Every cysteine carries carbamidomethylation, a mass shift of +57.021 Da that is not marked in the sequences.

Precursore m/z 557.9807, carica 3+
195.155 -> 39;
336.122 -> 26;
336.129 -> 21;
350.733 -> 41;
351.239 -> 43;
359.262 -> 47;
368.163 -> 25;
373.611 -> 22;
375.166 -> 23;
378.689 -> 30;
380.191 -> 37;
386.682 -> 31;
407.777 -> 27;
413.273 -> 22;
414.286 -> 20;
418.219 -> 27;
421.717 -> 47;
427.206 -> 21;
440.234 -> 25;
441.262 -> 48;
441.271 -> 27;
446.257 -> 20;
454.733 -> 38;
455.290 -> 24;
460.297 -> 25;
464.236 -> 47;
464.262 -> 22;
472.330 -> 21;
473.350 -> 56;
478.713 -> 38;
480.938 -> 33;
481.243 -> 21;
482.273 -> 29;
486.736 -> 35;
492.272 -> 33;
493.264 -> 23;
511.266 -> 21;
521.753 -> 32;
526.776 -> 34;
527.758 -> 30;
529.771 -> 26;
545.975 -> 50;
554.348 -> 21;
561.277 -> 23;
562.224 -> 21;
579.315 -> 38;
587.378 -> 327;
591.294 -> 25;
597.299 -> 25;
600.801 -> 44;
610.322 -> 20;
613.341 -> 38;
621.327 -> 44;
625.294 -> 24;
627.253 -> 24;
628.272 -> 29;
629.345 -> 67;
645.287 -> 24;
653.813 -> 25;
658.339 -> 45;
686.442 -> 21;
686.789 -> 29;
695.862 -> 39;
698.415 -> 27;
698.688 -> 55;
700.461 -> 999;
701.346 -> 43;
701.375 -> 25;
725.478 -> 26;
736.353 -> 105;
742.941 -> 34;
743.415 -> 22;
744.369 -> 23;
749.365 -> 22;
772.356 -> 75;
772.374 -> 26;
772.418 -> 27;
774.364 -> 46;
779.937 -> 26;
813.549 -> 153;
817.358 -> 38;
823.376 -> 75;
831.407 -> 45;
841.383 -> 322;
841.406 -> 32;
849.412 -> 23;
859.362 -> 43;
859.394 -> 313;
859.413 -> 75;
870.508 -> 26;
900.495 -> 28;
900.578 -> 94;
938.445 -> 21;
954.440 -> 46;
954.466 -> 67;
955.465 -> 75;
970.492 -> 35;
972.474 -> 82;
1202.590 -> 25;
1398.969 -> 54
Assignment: LTHSAFDSILDIVLK (confidence 98%)
PTMs: none
Monoisotopic mass: 1670.9243 Da
Error: -2.4 ppm
Observed mass: 1670.920 Da
Marked peaks: y6 at 700.461; y5 at 587.378; b8-H2O at 841.383; b8 at 859.394; y7 at 813.549; y8 at 900.578; b9 at 972.474; b7 at 772.356; b9-H2O isotope at 955.465; b9-H2O at 954.466; y3 at 359.262; b11++ at 600.801; y6++ at 350.733; b9++ at 486.736; b7++ at 386.682; LDIV internal at 441.271; y14++ at 779.937; a7 at 744.369

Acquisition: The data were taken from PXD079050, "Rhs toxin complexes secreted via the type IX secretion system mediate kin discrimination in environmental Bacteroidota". Biological source: Chryseobacterium nematophagum. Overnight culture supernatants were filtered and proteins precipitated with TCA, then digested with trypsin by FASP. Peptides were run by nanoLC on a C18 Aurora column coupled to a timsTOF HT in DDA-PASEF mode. Conditions of this sample: material: culture supernatant (secreted proteins); time: overnight culture; extract: TCA precipitation. The protein sample was treated with trypsin for digestion. Note that the instrument was timsTOF HT.